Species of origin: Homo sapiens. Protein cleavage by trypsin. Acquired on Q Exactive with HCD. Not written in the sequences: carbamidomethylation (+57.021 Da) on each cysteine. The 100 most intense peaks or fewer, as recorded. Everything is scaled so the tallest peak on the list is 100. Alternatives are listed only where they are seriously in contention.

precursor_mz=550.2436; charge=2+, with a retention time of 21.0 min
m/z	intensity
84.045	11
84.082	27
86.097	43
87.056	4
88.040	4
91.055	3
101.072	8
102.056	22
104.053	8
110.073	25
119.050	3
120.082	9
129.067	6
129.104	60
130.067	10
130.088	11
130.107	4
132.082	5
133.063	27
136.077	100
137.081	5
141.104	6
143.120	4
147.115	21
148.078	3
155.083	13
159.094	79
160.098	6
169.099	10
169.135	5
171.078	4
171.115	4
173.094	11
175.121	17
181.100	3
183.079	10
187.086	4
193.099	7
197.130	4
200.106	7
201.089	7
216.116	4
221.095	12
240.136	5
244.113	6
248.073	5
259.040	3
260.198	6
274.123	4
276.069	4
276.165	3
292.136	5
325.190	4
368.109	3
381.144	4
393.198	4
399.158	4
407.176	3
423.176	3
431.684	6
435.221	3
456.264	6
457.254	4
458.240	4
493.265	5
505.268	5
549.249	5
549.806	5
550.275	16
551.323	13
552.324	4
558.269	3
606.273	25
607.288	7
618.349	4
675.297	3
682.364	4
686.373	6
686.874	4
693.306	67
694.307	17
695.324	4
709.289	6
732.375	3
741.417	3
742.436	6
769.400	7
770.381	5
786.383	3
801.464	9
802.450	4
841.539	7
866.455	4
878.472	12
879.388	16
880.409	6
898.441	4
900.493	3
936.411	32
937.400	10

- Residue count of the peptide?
  The peptide is 9 residues long.

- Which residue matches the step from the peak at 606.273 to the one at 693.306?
  With a residue mass of 87.032, serine (S) matches the gap of 87.033.

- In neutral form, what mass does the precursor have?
  1098.473 Da = 2 × (m/z − 1.00728).

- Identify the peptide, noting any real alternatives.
  YGWSGNMER (99%)

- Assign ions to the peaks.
  E-H2O immonium 84.05, N immonium 87.06, E immonium 102.06, M immonium 104.05, Y immonium 136.08, Y immonium iso1 137.08, W immonium 159.09, W immonium iso1 160.10, y1 175.12, a2 193.10, b2 221.10, b3 407.18, y7-NH3^2 431.68, y5 606.27, y6-H2O 675.30, y6 693.31, y6 iso1 694.31, y7 879.39, y8 936.41

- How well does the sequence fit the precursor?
  Using the theoretical m/z of 550.2349, one obtains an error of +15.8 ppm.